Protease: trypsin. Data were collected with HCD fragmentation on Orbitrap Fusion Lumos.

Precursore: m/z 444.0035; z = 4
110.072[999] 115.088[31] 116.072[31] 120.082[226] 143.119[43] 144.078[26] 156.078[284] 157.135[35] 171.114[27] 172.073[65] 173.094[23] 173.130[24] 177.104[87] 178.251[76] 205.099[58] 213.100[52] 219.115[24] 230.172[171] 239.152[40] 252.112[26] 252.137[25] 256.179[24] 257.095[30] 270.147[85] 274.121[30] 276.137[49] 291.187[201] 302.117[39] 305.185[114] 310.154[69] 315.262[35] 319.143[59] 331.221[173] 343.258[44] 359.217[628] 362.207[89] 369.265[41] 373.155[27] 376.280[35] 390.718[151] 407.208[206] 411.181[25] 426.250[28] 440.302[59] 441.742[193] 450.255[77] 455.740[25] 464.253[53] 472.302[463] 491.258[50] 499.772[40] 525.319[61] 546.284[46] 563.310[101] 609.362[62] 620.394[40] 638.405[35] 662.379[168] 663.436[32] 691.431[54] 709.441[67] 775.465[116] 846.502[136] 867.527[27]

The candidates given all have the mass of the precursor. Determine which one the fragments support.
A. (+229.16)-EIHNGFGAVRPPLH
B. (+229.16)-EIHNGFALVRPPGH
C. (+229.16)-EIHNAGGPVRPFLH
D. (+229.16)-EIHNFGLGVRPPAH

It is B, (+229.16)-EIHNGFALVRPPGH. Counting the matched b and y ions gives 9 for A, 16 for B, 6 for C and 8 for D.

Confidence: 99%
Labelled peaks: 110.072: imm H; 120.082: imm F; 144.078: int(NG-CO); 156.078: y1; 172.073: int(NG); 177.104: int(GF-CO); 205.099: int(GF); 213.100: y2; 219.115: int(FA); 230.172: cleaved tag; 252.112: int(HN); 252.137: int(PPG); 256.179: int(VR); 276.137: int(GFA); 305.185: b3^2; 310.154: y3; 319.143: int(NGF); 331.221: a1; 359.217: b1; 362.207: b4^2; 369.265: int(LVR); 390.718: b5^2; 407.208: y4; 440.302: int(ALVR); 455.740: b6-NH3^2; 464.253: b6^2; 472.302: b2; 491.258: b7-NH3^2; 499.772: b7^2; 546.284: y5-NH3; 563.310: y5; 609.362: b3; 662.379: y6; 775.465: y7; 846.502: y8